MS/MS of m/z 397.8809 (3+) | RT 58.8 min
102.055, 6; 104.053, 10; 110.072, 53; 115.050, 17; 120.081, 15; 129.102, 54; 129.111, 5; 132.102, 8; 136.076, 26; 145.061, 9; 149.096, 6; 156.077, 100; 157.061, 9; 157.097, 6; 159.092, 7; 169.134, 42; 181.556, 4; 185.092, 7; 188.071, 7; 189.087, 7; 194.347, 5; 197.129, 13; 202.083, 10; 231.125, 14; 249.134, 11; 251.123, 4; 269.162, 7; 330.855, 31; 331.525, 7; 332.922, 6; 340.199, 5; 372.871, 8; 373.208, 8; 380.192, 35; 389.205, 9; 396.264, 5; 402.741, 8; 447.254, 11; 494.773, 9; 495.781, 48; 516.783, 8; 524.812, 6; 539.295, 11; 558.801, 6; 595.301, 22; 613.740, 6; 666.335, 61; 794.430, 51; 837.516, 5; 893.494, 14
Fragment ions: 595.301 = y4, 666.335 = y5, 794.430 = y6, 893.494 = y7, 447.254 = y7 2+, 495.781 = y8 2+, 330.855 = y8 3+, 539.295 = y9 2+, 115.050 = b2, 202.083 = b3, 389.205 = y6-NH3 2+, 558.801 = y10-H2O 2+, 380.192 = b5-H2O, 396.264 = int. PVKA, 120.081 = imm(F), 159.092 = imm(W)
Leading candidate: GGSPVKASRFW 99%
PTMs: none; Formula: C55H82N16O14; Precursor error: +1.0 ppm; Matched intensity: 42%; Protein: Myelin-associated oligodendrocyte basic protein (MOBP, Q13875); Protein positions: 173-183

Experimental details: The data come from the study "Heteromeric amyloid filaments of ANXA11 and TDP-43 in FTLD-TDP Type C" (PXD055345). Biological source: Homo sapiens. Conditions of this sample: material: prefrontal cortex, sarkosyl-insoluble filament extract; clinical group: FTLD-TDP type C; extract: sarkosyl-insoluble, chymotrypsin digest; fraction: 5. The enzyme used for digestion was chymotrypsin. MS instrument: Q Exactive Plus | fragmentation: HCD.